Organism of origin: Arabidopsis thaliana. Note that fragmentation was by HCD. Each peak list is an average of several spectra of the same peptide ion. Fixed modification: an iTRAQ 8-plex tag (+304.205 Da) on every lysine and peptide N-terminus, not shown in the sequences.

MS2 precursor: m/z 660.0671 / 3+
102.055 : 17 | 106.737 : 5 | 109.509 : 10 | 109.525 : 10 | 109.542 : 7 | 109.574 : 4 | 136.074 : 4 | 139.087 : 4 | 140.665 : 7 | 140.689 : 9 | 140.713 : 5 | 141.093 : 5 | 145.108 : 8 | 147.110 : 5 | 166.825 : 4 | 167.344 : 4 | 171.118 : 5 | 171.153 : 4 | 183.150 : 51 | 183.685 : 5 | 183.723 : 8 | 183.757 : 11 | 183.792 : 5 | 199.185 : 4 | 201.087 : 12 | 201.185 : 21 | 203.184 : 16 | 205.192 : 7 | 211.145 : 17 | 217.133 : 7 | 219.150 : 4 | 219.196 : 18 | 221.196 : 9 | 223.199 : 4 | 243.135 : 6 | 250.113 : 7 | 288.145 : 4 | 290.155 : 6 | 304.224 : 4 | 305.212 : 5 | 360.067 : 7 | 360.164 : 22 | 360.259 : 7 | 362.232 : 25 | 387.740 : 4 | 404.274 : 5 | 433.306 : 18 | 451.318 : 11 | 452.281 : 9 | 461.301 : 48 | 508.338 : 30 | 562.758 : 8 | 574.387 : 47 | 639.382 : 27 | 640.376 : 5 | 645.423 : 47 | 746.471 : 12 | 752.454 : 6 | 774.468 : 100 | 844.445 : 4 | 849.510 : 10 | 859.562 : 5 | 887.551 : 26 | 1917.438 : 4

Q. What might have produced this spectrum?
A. {"GVLAEILEPIMGK": "99%"}

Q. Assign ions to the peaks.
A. {"774.468": "b5", "183.150": "internal-PI-CO", "461.301": "b2", "645.423": "b4", "574.387": "b3", "508.338": "y2", "639.382": "y3", "887.551": "b6", "362.232": "b1", "433.306": "a2", "211.145": "internal-PI", "102.055": "E immonium", "201.087": "internal-AE", "746.471": "a5", "451.318": "y1", "849.510": "y5", "752.454": "y4", "243.135": "internal-EI", "305.212": "intact tag", "859.562": "a6", "640.376": "y3+i"}

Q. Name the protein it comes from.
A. Cytochrome P450 97B3, chloroplastic (CYP97B3, O23365), residues 146 to 158.

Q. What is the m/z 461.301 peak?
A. The peak at m/z 461.301 is assigned to b2, which represents the first 2 residues (GV), charge 1+.

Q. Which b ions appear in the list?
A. b1, b2, b3, b4, b5 and b6.